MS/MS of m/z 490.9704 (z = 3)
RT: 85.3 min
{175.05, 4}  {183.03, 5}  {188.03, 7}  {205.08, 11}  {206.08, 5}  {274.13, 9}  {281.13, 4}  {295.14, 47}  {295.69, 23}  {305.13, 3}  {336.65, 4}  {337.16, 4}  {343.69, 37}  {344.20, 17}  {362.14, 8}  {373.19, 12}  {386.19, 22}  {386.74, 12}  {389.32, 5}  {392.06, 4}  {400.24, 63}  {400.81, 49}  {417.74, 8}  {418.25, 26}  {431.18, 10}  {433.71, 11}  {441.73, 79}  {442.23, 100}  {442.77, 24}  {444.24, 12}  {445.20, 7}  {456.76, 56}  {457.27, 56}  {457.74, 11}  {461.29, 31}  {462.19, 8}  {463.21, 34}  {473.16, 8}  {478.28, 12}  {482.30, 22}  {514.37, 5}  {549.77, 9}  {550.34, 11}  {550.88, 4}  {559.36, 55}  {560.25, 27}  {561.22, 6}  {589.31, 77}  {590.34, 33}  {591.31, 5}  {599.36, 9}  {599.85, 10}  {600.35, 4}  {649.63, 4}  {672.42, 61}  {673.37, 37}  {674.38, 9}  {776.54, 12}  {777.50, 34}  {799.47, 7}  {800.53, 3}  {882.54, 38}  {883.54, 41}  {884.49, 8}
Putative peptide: [TMTpro]-GVQPLLDAVVR, 0.99
Chemical formula: C60[13C]7H116N16[15N]2O18
Precursor mass error: +0.2 ppm
Share of listed intensity explained: 46%
Bond coverage: 9 of 10
Protein match: Elongation factor G (fusA, A0ABY3WDV1)
Organism: Streptomyces formicae
Observed mass: 1469.889 Da
Annotated peaks: y1 = 175.05, y2 = 274.13, y6++ = 337.16, b1 = 362.14, y3 = 373.19, b5++ = 400.24, y8++ = 442.23, y4 = 444.24, b6++ = 457.27, b2 = 461.29, b2 M+1 = 462.19, b7++ = 514.37, b8++ = 549.77, y5 = 559.36, y5 M+1 = 560.25, b3 = 589.31, b3 M+1 = 590.34, b9++ = 599.85, y6 = 672.42, b5 = 799.47, b5 M+1 = 800.53, y8 = 882.54

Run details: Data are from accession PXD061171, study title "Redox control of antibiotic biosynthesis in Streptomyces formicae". Species of origin: Streptomyces formicae. The sample was digested using trypsin. Mass spectrometer: Orbitrap Eclipse. Fragmentation method: CID. MS2 resolution: low (0.5 m/z tolerance).